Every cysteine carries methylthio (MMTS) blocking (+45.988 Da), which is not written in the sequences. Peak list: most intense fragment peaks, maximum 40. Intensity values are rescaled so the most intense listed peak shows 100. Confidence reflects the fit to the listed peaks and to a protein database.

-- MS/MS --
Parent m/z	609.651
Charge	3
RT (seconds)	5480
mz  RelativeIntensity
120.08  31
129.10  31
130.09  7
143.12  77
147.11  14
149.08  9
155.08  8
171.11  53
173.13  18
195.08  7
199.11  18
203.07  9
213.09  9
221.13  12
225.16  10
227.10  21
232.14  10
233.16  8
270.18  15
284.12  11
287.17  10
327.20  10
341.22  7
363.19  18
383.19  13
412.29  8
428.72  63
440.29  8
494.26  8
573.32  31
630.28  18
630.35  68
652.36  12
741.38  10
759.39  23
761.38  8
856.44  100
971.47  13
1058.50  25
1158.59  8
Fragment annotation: 129.10: y1-H2O; 130.09: y1-NH3; 143.12: a2; 147.11: y1; 155.08: internal-GP; 171.11: b2; 199.11: internal-PE-CO; 203.07: internal-SD; 213.09: internal-DP; 227.10: internal-PE; 270.18: b3; 284.12: internal-PEG; 287.17: y5 2+; 327.20: b4; 363.19: y3; 412.29: a5; 428.72: y8 2+; 440.29: b5; 494.26: internal-PEGPL; 573.32: y5; 630.35: y6; 652.36: b7-H2O; 741.38: y7-H2O; 759.39: y7; 856.44: y8; 971.47: y9; 1058.50: y10
Peptide matches: {"GLVGLETVSDPEGPLSEK": "99%"}
Chemical formula: C79H131N19O30; Monoisotopic mass: 1825.9309 Da; Matched intensity: 81%; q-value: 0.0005; Species: Marchantia polymorpha; Neutral mass: 1825.931 Da; Residues the ladder does not order: G1-L2, E6-V8, P14-L15, S16-E17

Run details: Sample source (organism): Marchantia polymorpha. Digested with trypsin. Instrument: Orbitrap Exploris 480, HCD.